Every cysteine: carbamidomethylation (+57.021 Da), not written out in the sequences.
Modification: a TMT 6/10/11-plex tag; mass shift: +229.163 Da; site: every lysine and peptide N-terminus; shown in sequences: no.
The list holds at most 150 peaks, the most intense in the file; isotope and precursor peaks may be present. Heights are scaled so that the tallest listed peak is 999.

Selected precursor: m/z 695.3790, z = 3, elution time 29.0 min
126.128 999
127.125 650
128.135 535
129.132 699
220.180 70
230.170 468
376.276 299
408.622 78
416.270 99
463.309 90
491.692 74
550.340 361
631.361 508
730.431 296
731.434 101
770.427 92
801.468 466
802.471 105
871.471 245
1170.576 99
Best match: SVNTVALPSDTGYSSK - 99%
Modified residues: only the fixed ones
Calculated monoisotopic mass: 2083.1203 Da
Error: -2.5 ppm
Backbone bonds with an ion: 10 of 15
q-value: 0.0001
Protein's organism: Danio rerio
Measured neutral mass: 2083.115 Da
Order not fixed by the main ion series: S1-V2, N3-T4, P8-D10, G12-Y13
Ion assignments:
reporter 126.13
reporter 127.13
reporter 128.14
reporter 129.13
cleaved tag 230.17
y1 376.28
b2 416.27
y2 463.31
y3 550.34
b4 631.36
b5 730.43
b5 iso1 731.43
y5 770.43
b6 801.47
b6 iso1 802.47
y6 871.47
y9 1170.58

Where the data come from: Species sampled: Danio rerio. Sample conditions: material: liver; time: 21 days exposure. Enzyme: trypsin. MS instrument: Q Exactive.